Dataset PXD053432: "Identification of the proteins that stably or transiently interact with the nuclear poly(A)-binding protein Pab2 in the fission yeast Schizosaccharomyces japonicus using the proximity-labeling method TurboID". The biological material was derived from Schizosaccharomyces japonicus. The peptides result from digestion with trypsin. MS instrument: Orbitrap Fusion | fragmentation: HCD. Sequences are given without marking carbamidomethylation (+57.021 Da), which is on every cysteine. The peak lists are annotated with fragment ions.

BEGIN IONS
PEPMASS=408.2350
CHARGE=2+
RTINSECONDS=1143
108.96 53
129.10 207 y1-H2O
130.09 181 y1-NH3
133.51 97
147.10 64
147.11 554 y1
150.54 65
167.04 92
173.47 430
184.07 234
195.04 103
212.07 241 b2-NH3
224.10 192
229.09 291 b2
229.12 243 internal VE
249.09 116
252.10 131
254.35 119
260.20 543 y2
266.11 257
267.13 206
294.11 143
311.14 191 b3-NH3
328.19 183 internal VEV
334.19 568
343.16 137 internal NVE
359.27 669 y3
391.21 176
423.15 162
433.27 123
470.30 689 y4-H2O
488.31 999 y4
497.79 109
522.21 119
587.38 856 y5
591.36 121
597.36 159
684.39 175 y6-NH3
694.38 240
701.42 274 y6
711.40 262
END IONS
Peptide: NNVEVLK (confidence 0.99)
Modified residues: none
Monoisotopic mass: 814.4549 Da
Share of listed intensity explained: 60%
Bonds covered: 6 of 6
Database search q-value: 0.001
Protein match: 5-methyltetrahydropteroyltriglutamate--homocysteine S-methyltransferase (met26, B6K226)
Position in protein: 300-306
Precursor neutral mass: 814.455 Da